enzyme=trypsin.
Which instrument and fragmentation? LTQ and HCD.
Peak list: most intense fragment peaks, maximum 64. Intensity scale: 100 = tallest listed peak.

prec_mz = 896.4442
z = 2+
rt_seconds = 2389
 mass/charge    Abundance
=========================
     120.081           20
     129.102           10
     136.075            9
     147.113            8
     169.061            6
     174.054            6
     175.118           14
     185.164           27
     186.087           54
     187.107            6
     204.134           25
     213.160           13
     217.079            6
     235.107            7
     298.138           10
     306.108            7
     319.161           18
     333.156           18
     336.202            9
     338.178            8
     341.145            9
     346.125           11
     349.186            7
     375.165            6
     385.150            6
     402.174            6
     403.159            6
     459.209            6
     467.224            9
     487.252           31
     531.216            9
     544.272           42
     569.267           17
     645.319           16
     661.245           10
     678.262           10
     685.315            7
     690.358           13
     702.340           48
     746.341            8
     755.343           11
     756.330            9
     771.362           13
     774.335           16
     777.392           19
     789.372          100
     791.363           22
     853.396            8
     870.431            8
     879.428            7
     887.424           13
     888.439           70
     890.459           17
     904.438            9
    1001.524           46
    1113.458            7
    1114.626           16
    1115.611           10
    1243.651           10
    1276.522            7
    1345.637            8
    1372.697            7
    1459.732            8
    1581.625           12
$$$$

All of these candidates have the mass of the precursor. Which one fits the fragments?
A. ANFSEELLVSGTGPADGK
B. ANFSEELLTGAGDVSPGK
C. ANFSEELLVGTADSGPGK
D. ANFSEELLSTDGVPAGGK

Choose A, ANFSEELLVSGTGPADGK. The matched b and y ions number 17 for A, 13 for B, 14 for C and 13 for D.

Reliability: high
Annotation: immonium F = 120.081, y(1)-H2O = 129.102, y(1) = 147.113, b(2)-NH3 = 169.061, internal LV-CO = 185.164, b(2) = 186.087, y(2)-NH3 = 187.107, y(2) = 204.134, internal LV = 213.160, internal SE = 217.079, internal FS = 235.107, y(3) = 319.161, b(3) = 333.156, internal GPAD = 341.145, internal SEE = 346.125, b(4)-H2O = 402.174, b(4)-NH3 = 403.159, internal SEEL = 459.209, y(5) = 487.252, b(5)-H2O = 531.216, y(6) = 544.272, y(7) = 645.319, b(6)-NH3 = 661.245, y(8)-NH3 = 685.315, y(8) = 702.340, y(9)-H2O = 771.362, b(7)-NH3 = 774.335, y(9) = 789.372, b(7) = 791.363, y(10)-H2O = 870.431, y(10) = 888.439, b(8) = 904.438, y(11) = 1001.524, y(13) = 1243.651, y(14) = 1372.697, y(15) = 1459.732